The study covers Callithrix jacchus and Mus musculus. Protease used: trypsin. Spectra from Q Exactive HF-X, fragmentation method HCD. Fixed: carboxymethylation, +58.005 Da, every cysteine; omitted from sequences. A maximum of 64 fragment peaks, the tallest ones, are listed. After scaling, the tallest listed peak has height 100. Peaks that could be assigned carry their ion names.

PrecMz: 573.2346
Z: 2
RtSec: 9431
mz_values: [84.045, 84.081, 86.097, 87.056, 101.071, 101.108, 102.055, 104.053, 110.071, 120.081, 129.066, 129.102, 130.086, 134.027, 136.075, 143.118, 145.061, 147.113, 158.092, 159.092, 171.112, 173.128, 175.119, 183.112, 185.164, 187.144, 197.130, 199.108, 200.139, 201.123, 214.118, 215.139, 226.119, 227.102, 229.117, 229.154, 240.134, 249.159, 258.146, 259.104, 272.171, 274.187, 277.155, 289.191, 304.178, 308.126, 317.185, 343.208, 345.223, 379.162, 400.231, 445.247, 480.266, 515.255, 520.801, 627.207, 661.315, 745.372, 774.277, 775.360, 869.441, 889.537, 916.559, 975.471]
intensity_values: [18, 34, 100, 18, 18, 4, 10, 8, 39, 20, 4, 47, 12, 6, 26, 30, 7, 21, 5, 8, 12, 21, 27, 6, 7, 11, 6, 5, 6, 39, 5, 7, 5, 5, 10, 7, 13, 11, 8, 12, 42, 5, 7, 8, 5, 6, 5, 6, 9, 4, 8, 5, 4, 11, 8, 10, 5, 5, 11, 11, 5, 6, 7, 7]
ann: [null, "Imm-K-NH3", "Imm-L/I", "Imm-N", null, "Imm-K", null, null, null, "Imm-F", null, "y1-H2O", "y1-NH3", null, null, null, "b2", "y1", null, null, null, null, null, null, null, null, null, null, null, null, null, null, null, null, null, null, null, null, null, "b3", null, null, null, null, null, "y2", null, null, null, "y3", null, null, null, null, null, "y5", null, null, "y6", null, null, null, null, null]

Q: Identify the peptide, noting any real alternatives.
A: SGNLFCSACK (prob. 0.99)

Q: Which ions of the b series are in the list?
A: b2 and b3.

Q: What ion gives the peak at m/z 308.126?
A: The peak at m/z 308.126 is the ion y2, which here means the last 2 residues (CK), charge 1+.